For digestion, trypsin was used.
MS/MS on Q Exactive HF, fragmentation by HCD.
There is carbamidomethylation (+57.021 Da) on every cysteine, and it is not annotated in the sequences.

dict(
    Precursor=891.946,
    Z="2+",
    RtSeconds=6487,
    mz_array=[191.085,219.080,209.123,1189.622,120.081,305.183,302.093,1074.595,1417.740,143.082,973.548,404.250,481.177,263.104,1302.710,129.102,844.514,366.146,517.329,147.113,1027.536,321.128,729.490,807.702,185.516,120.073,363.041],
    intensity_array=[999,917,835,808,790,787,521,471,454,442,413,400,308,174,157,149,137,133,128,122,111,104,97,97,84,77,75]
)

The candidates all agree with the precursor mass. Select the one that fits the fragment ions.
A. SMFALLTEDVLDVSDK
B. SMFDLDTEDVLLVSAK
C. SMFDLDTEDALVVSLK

B, sequence SMFDLDTEDVLLVSAK.

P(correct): 0.99
Matched peaks:
ion	m/z
imm F	120.08
y1-H2O	129.10
y1	147.11
a2	191.09
b2	219.08
internal-FD	263.10
y3	305.18
b3	366.15
y4	404.25
b4	481.18
y5	517.33
y7	729.49
y8	844.51
y9	973.55
y10	1074.60
y11	1189.62
y12	1302.71
y13	1417.74